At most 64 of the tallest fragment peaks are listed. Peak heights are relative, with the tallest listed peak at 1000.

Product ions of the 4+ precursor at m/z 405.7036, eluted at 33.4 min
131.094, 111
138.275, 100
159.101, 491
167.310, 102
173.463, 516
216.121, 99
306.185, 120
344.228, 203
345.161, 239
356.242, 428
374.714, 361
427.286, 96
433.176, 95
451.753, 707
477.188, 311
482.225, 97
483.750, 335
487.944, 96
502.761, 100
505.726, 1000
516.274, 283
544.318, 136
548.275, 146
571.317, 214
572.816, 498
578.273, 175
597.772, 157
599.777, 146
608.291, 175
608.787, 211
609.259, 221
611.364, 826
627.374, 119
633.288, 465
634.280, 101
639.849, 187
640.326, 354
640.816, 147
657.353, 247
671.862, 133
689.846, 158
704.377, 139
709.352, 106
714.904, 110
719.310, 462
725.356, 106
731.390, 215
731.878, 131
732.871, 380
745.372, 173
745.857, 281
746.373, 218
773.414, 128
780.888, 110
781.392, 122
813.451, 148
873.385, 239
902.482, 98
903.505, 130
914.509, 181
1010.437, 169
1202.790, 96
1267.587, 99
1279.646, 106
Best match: NGC[+57.0215]QLEGPHSPAKPK
Estimated probability: 99%
Mods: carbamidomethylation on C3
Theoretical neutral mass: 1618.7886 Da
Precursor mass error: -2.0 ppm
Explained intensity: 46%
Precursor neutral mass: 1618.785 Da
Order not fixed by the main ion series: G2-Q4, G7-P8, S10-P11, K13-P14
Fragment ions: 505.726 (c9^2), 611.364 (z6), 451.753 (z9^2), 572.816 (z11^2), 633.288 (c12^2), 719.310 (c6), 356.242 (z3), 374.714 (z7^2), 477.188 (c4), 516.274 (z10^2), 745.857 (c14^2), 873.385 (c8), 745.372 (z14^2), 1010.437 (c9), 597.772 (c11^2), 903.505 (z9+H), 306.185 (z6^2), 131.094 (z1)

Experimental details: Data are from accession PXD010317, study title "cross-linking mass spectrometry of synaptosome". Sample origin: Mus musculus. Digested with trypsin. MS/MS on LTQ Orbitrap Elite, fragmentation by ETD.